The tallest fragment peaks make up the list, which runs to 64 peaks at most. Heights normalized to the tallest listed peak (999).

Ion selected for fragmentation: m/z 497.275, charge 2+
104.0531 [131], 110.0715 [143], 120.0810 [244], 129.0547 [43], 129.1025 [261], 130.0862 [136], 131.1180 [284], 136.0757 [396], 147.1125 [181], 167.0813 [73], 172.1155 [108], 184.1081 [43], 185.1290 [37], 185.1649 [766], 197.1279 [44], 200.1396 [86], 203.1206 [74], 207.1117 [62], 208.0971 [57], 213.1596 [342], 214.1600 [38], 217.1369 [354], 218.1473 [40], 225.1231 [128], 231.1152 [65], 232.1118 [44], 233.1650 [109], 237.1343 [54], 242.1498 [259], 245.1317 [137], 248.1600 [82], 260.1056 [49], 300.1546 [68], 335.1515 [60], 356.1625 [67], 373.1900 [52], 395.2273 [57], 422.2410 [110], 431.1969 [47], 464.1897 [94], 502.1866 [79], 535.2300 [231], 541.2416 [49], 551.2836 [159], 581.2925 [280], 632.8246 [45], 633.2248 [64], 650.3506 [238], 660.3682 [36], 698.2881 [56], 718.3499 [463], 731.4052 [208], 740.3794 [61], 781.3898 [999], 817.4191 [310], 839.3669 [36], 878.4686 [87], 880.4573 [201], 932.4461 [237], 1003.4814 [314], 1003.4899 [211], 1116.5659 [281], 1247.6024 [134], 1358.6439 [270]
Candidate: IVMVEGFAK, very strong
PTMs: none | Theoretical neutral mass: 992.5365 Da | Intensity explained: 37% | Bond coverage: 7 of 8 | Observed mass: 992.535 Da
Marked peaks: 104.0531 (M immonium) | 120.0810 (F immonium) | 129.1025 (y1-H2O) | 130.0862 (y1-NH3) | 147.1125 (y1) | 185.1649 (a2) | 200.1396 (y2-H2O) | 213.1596 (b2) | 218.1473 (y2) | 422.2410 (y4) | 551.2836 (y5) | 650.3506 (y6) | 781.3898 (y7) | 880.4573 (y8)

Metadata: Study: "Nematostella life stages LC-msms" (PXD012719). The biological material was derived from Nematostella vectensis. Proteolytic enzyme: trypsin. Instrument | Q Exactive. Fragments with a clear isotope pattern were recalculated as singly charged ions.